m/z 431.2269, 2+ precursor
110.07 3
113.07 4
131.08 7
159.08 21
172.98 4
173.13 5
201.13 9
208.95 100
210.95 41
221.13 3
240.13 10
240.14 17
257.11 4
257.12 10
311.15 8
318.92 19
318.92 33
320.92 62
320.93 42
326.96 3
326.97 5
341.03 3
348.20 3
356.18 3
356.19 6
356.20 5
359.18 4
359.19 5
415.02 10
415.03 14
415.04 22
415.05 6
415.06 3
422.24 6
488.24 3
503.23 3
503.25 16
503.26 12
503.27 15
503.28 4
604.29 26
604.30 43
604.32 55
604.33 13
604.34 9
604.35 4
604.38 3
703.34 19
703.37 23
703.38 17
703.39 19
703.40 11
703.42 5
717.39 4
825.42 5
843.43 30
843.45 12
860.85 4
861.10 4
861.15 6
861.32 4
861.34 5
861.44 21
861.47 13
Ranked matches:
* GTVTFVTH 98%
Modified residues: none | Theoretical neutral mass: 860.4392 Da | Precursor error: +0.0 ppm | Share of listed intensity explained: 17% | Bonds covered: 5 of 7 | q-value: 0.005 | Precursor neutral mass: 860.439 Da | Order not shown by the fragments: G1-T2, T7-H8
Labelled peaks: 257.12 (y2) | 356.19 (y3) | 503.26 (y4) | 604.30 (y5) | 703.38 (y6) | 159.08 (b2) | 359.19 (b4) | 240.13 (b3-H2O) | 488.24 (b5-H2O) | 131.08 (a2) | 861.44 (precursor) | 110.07 (Imm-H)

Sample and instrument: Organism: Gossypium hirsutum. Experimental condition: material: cottonseed meal protein isolate; treatment: gossypol removal (phosphoric acid in ethanol). The protease used was trypsin. Spectra from TripleTOF 6600.